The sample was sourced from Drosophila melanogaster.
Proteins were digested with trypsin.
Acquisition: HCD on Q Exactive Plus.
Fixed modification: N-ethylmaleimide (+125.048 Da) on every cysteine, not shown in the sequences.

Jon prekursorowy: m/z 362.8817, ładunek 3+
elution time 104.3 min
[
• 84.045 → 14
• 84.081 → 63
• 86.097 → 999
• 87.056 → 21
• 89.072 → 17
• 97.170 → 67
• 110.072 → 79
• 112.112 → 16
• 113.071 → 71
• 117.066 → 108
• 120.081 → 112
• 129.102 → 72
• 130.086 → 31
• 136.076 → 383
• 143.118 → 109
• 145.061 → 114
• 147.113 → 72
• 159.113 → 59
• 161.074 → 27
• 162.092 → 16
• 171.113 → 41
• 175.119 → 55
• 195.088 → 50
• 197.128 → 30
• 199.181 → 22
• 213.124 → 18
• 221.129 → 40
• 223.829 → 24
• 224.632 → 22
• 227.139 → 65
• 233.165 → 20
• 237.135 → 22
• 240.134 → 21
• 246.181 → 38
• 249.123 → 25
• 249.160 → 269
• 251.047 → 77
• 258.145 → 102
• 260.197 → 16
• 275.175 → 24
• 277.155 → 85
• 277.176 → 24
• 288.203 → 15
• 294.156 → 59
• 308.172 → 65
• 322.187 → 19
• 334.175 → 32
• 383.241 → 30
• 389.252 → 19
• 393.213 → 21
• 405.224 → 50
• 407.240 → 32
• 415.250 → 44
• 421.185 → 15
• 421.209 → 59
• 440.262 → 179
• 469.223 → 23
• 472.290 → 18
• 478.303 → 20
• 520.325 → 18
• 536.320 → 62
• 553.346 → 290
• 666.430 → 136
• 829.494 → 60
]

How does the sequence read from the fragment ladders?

Converting the precursor at m/z 362.8817 (3+) to neutral mass gives 1085.623 Da.

y ladder as read from the C-terminus, with water plus a proton (19.018) as the base:
y1 147.113: +128.095 = K
y2 246.181: +99.068 = V
y3 383.241: +137.060 = H
y4 440.262: +57.021 = G
y5 553.346: +113.084 = L/I
y6 666.430: +113.084 = L/I
y7 829.494: +163.064 = Y
Remainder from the last y ion to MH+: 257.14 = possibly E + K, or R + T

b series, read from the N-terminus, beginning at a proton (1.007):
b2 145.061: +144.054 = possibly G + S
b3 258.145: +113.084 = L/I
b4 421.209: +163.064 = Y

What the steps support is <gap 144.054>LYLLGHVK; they leave the rest open. Leu and Ile weigh the same, so both are written L.

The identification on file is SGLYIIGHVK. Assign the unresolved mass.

SG weighs 144.053, for the gap of 144.054.
Peptide mass: 1085.623 Da (calculated).

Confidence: 0.99
Annotated peaks: 84.081 immonium K-NH3 | 86.097 immonium L/I | 110.072 immonium H | 117.066 a2 | 129.102 y1-H2O | 130.086 y1-NH3 | 136.076 immonium Y | 143.118 int GL-CO | 145.061 b2 | 147.113 y1 | 171.113 int GL | 195.088 int GH | 237.135 int HV | 240.134 b3-H2O | 246.181 y2 | 249.160 int LY-CO | 258.145 b3 | 277.155 int LY | 277.176 y5²⁺ | 294.156 int GHV | 308.172 int IGH | 334.175 int GLY | 383.241 y3 | 393.213 a4 | 407.240 int IGHV | 415.250 y7²⁺ | 421.209 b4 | 440.262 y4 | 536.320 y5-NH3 | 553.346 y5 | 666.430 y6 | 829.494 y7